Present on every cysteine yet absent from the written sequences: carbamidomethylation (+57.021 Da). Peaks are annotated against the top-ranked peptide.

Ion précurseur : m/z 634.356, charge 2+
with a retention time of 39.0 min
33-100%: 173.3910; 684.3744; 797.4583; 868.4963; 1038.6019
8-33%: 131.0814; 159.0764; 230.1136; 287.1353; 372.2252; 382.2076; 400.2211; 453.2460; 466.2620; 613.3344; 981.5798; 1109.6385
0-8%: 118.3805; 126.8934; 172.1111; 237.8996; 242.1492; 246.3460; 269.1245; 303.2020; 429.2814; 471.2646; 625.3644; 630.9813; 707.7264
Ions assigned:
| m/z | ion |
|---|---|
| 303.2020 | y3 |
| 466.2620 | y4 |
| 613.3344 | y5 |
| 684.3744 | y6 |
| 797.4583 | y7 |
| 868.4963 | y8 |
| 981.5798 | y9 |
| 1038.6019 | y10 |
| 1109.6385 | y11 |
| 159.0764 | b2 |
| 230.1136 | b3 |
| 287.1353 | b4 |
| 400.2211 | b5 |
| 471.2646 | b6 |
| 269.1245 | b4-H2O |
| 382.2076 | b5-H2O |
| 453.2460 | b6-H2O |
| 131.0814 | a2 |
| 372.2252 | a5 |
| 242.1492 | int AGL |
Putative peptide: SAAGLALAFYGVK (99%)
Molecular formula: C60H94N14O16
Monoisotopic mass: 1266.6972 Da
Share of listed intensity explained: 86%
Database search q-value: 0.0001
Source protein: Putative acyl-CoA dehydrogenase AidB (aidB, A0A0D8FRF4)
Species: Ferrimicrobium acidiphilum
Residues the ladder does not order: S1-A2, G11-K13

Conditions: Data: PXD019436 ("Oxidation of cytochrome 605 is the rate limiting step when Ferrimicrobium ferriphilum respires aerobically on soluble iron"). The sample was obtained from Ferrimicrobium acidiphilum DSM 19497. Sample conditions: run type: fraction series; strain: DSM 19497; material: cells; fraction: basic reverse phase fraction 05. Proteins were digested with trypsin. The peptide ions were fragmented by HCD; the mass spectrometer was Orbitrap Fusion.